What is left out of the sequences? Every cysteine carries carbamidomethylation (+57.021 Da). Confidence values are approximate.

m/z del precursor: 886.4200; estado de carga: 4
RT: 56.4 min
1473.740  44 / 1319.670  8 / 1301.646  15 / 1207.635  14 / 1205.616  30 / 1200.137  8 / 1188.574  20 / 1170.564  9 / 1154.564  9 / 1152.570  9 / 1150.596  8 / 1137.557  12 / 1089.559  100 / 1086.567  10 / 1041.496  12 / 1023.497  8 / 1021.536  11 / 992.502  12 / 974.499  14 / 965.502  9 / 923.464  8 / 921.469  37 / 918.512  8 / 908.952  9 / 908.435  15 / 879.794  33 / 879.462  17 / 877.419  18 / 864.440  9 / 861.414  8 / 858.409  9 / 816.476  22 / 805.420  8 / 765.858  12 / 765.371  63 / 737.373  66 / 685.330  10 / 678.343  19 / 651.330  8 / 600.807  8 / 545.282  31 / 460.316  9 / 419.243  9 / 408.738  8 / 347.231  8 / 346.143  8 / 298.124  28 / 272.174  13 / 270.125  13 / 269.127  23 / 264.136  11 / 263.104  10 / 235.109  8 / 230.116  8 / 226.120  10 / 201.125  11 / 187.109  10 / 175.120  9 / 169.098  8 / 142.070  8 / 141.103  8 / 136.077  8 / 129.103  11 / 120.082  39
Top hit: EVDANRPSTAFLGQN(deam)DVFDFTQPAGVSGMAFPR
Confidence: 35%
Lower-ranked matches: EVDANRPSTAFLGQNDVFDFTQ(deam)PAGVSGMAFPR - 25%; EVDANRPSTAFLGQ(deam)NDVFDFTQPAGVSGMAFPR - 15%; EVDANRPSTAFLGQNDVFDFTQPAGVSGMAFPR as its M+1 isotope - 15%
Species: Homo sapiens | Precursor neutral mass: 3541.651 Da
Peak assignments, assuming the first:
1473.740  44 ? / 1319.670  8 ? / 1301.646  15 b12 / 1207.635  14 ? / 1205.616  30 ? / 1200.137  8 ? / 1188.574  20 b11 / 1170.564  9 b11-H2O / 1154.564  9 ? / 1152.570  9 ? / 1150.596  8 ? / 1137.557  12 ? / 1089.559  100 y11 / 1086.567  10 ? / 1041.496  12 b10 / 1023.497  8 b10-H2O / 1021.536  11 ? / 992.502  12 y10 / 974.499  14 y10-H2O / 965.502  9 ? / 923.464  8 ? / 921.469  37 y9 / 918.512  8 ? / 908.952  9 ? / 908.435  15 b17++ / 879.794  33 ? / 879.462  17 ? / 877.419  18 ? / 864.440  9 y8 / 861.414  8 ? / 858.409  9 ? / 816.476  22 ? / 805.420  8 ? / 765.858  12 ? / 765.371  63 y7 / 737.373  66 ? / 685.330  10 b6 / 678.343  19 y6 / 651.330  8 b12++ / 600.807  8 y12-NH3++ / 545.282  31 y11++ / 460.316  9 ? / 419.243  9 y3 / 408.738  8 ? / 347.231  8 ? / 346.143  8 ? / 298.124  28 ? / 272.174  13 y2 / 270.125  13 ? / 269.127  23 ? / 264.136  11 ? / 263.104  10 int(FD) / 235.109  8 int(FD-CO) / 230.116  8 int(TQ) / 226.120  10 int(QP) / 201.125  11 a2 / 187.109  10 int(VS) / 175.120  9 y1 / 169.098  8 int(PA) / 142.070  8 ? / 141.103  8 int(PA-CO) / 136.077  8 ? / 129.103  11 ? / 120.082  39 Imm-F

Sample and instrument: organism=Homo sapiens. Digestion of the proteins employed trypsin. Frag. method: HCD.